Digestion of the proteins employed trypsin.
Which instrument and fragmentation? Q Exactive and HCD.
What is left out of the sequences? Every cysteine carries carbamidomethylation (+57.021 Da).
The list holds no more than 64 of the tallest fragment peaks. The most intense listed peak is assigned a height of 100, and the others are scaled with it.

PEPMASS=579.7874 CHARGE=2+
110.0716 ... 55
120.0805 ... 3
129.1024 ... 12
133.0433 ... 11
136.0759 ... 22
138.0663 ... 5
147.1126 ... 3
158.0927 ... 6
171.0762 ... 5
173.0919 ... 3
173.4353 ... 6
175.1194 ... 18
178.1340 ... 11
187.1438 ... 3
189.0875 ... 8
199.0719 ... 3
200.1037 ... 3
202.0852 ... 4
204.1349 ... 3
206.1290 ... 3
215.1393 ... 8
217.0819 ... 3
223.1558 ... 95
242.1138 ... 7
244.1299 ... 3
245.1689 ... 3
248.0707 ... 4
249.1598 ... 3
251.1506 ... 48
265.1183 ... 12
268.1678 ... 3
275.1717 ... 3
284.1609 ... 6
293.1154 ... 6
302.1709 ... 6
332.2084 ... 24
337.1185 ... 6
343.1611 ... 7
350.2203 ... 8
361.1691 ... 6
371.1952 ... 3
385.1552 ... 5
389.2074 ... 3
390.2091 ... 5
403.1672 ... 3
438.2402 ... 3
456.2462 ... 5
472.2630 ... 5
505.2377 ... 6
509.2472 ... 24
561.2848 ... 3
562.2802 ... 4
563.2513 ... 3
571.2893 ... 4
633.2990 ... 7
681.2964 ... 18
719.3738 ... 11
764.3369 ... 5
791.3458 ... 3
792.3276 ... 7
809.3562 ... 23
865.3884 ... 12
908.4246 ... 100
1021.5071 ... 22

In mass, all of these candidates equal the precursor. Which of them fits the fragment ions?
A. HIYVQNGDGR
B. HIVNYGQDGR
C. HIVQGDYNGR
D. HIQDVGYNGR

HIVQGDYNGR, labeled C. b and y ions with a match: 4 for A, 6 for B, 8 for C and 5 for D.

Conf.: very high
Annotation:
- y8, 908.4246
- a2, 223.1558
- immonium H, 110.0716
- b2, 251.1506
- y4, 509.2472
- b3-H2O, 332.2084
- y7, 809.3562
- immonium Y, 136.0759
- y9, 1021.5071
- y1, 175.1194
- y6, 681.2964
- b3, 350.2203
- y7-NH3, 792.3276
- b6-NH3, 633.2990
- y1-NH3, 158.0927
- y7-H2O, 791.3458